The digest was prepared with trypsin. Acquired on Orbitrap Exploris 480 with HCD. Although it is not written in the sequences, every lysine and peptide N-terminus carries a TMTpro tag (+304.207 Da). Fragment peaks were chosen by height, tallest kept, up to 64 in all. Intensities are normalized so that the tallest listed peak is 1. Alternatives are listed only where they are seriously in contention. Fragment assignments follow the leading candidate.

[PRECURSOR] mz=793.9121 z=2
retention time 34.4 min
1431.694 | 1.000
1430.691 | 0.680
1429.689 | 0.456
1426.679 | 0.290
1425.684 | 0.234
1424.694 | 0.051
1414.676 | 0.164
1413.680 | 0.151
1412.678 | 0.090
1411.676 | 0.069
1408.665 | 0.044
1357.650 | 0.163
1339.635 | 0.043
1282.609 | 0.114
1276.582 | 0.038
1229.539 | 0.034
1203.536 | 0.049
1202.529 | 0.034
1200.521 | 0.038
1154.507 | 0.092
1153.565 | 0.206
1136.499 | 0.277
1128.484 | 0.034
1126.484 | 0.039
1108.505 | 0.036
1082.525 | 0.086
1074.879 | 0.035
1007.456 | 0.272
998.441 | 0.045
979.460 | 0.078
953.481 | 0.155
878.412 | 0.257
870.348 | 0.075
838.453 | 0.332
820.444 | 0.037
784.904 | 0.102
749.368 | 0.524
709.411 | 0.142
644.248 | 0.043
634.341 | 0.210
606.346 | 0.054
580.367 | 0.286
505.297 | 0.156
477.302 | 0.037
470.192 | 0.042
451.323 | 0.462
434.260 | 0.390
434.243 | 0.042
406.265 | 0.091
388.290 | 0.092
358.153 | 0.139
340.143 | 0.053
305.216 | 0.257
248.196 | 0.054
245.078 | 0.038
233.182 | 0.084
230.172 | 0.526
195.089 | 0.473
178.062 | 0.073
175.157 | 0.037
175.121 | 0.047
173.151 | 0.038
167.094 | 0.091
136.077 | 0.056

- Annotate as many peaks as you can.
  b(4)+ 749.37, y(1)+ 451.32, b(1)+ 434.26, y(4)+ 838.45, y(2)+ 580.37, b(7)+ 1136.50, b(6)+ 1007.46, intact tag 305.22, b(5)+ 878.41, b(3)+ 634.34, y(7)+ 1153.57, b(2)+ 505.30, y(5)+ 953.48, y(3)+ 709.41, p-H2O++ 784.90, a(1)+ 406.27, y(6)+ 1082.53, a(6)+ 979.46, a(3)+ 606.35, y(4)-H2O+ 820.44, a(2)+ 477.30, a(7)+ 1108.51

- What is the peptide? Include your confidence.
  EAEDEEEK (0.99)

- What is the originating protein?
  Translational activator of cytochrome c oxidase 1 (Taco1, Q8K0Z7), residues 217 to 224.

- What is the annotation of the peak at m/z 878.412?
  The peak at m/z 878.412 is b(5)+: the first 5 residues (EAEDE), charge 1+.